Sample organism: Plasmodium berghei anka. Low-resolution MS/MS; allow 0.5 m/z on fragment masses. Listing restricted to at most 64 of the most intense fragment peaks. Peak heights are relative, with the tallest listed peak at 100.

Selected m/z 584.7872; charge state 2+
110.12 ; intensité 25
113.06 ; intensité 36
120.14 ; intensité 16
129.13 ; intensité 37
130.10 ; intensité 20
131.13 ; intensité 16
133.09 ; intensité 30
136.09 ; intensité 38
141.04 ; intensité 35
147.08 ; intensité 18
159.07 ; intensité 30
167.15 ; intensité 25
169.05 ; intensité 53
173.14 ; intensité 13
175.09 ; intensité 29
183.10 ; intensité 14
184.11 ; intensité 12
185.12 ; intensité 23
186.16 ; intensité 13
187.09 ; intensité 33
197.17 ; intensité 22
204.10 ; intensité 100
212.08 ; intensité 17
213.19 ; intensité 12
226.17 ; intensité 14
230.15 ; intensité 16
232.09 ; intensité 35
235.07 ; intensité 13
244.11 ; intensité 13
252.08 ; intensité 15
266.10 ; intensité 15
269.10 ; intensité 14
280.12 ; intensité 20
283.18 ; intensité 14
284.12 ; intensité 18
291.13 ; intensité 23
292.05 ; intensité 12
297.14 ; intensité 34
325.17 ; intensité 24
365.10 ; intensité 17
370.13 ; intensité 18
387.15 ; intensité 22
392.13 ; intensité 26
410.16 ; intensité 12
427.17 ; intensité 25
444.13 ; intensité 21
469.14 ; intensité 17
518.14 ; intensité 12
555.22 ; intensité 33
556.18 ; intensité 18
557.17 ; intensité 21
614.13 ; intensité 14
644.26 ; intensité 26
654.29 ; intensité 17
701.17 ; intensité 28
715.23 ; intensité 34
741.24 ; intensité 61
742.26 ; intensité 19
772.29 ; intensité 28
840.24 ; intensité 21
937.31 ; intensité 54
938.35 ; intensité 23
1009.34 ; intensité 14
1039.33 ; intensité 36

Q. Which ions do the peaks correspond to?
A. 129.13 = y1-H2O; 136.09 = Imm-Y; 147.08 = y1; 187.09 = y2-NH3; 204.10 = y2; 232.09 = b2; 291.13 = y3; 392.13 = y4; 410.16 = b4-H2O; 469.14 = y9++; 555.22 = y5; 614.13 = b6; 654.29 = y6; 741.24 = y7; 742.26 = y7 iso1; 840.24 = y8; 937.31 = y9; 938.35 = y9 iso1

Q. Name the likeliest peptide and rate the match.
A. C(cam)APVSVYTSGK
Est. probability: 0.99

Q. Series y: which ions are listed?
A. y1, y2, y3, y4, y5, y6, y7, y8 and y9.

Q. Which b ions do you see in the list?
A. b2 and b6.

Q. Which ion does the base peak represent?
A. The ion y2 gives the peak at m/z 204.10; it corresponds to the last 2 residues (GK), charge 1+.